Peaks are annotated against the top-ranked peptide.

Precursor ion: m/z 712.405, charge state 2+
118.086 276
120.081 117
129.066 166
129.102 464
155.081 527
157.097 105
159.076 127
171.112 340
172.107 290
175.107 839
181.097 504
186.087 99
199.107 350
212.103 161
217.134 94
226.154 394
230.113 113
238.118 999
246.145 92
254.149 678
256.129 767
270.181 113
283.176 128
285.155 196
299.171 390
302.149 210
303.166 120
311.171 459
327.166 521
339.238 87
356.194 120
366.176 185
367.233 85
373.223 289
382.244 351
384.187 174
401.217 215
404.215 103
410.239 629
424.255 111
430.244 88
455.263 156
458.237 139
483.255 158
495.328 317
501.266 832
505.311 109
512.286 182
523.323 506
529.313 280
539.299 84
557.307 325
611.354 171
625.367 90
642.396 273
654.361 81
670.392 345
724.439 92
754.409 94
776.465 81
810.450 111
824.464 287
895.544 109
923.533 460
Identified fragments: {"y1": 118.086, "imm. F": 120.081, "y2-18": 157.097, "y2": 175.107, "internal GAG": 186.087, "internal TGA-18": 212.103, "a2": 217.134, "internal TGA": 230.113, "internal PTG-18": 238.118, "y3": 246.145, "internal PGV": 254.149, "internal PTG": 256.129, "internal GVL": 270.181, "y4-18": 285.155, "b3": 302.149, "y4": 303.166, "internal PGVG": 311.171, "internal PTGA": 327.166, "internal GVLP": 367.233, "a4": 373.223, "internal PTGAG": 384.187, "b4": 401.217, "y5": 404.215, "internal PGVGV": 410.239, "a5": 430.244, "b5": 458.237, "y6-18": 483.255, "y6": 501.266, "internal PGVGVL": 523.323, "a6": 529.313, "b6-18": 539.299, "b6": 557.307, "a7": 642.396, "b7": 670.392, "y9": 754.409, "b9": 824.464, "a10": 895.544, "b10": 923.533}
Ranked matches:
1) FPGVGVLPGVPTGAGV [0.90]
PTMs: none; Chemical formula: C67H106N16O18; Calculated mass: 1422.7871 Da; Matched intensity: 66%; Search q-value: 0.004; Source protein: Elastin (ELN, P15502); Measured neutral mass: 1422.795 Da; Cleavage: one end was not made by the enzyme; Residues the ladder does not order: F1-G3, P8-G9

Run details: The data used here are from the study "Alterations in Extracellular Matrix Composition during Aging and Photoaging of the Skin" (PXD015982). The sample under study is from Homo sapiens. Sample conditions: material: skin, hip; extract: insoluble ECM fraction (CNBr digest). Protease: trypsin. Note that the instrument was LTQ Orbitrap Velos.